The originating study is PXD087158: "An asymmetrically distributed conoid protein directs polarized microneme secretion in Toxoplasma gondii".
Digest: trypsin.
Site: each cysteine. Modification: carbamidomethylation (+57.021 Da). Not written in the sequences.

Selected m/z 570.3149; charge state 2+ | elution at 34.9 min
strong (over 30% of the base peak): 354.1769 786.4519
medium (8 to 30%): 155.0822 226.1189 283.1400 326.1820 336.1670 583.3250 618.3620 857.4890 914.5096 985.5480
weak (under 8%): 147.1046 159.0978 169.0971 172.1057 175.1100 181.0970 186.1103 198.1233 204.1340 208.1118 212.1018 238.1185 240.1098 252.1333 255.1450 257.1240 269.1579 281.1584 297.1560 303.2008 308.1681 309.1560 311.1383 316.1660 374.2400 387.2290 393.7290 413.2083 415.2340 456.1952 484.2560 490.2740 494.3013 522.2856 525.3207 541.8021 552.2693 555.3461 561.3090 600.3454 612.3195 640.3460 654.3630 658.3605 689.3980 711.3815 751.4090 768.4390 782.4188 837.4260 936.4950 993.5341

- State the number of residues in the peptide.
  13 residues in total.

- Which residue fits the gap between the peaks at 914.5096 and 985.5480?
  The spacing comes out at 71.0384. That corresponds to alanine (A), residue mass 71.0371.

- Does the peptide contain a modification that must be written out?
  The answer is no.

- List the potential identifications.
  GPAGAPAPFAVGK
Chance of being right: 0.99
Alternatives: none

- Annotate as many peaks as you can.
  155.0822: b2; 169.0971: internal PA; 198.1233: a3; 204.1340: y2; 226.1189: b3; 255.1450: a4; 283.1400: b4; 297.1560: internal PAGA; 303.2008: y3; 316.1660: internal APF; 326.1820: a5; 336.1670: b5-H2O; 354.1769: b5; 374.2400: y4; 393.7290: y8++; 415.2340: internal PFAV; 484.2560: internal PAPFA; 541.8021: y12++; 561.3090: precursor-H2O++; 583.3250: internal PAPFAV; 618.3620: y6; 689.3980: y7; 786.4519: y8; 837.4260: b10; 857.4890: y9; 914.5096: y10; 936.4950: b11; 985.5480: y11

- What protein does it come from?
  C3H1-type domain-containing protein (TGME49_308870, A0A125YG75), residues 479 to 491.

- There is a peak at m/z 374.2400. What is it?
  What appears at m/z 374.2400 is y4, namely the last 4 residues (AVGK), charge 1+.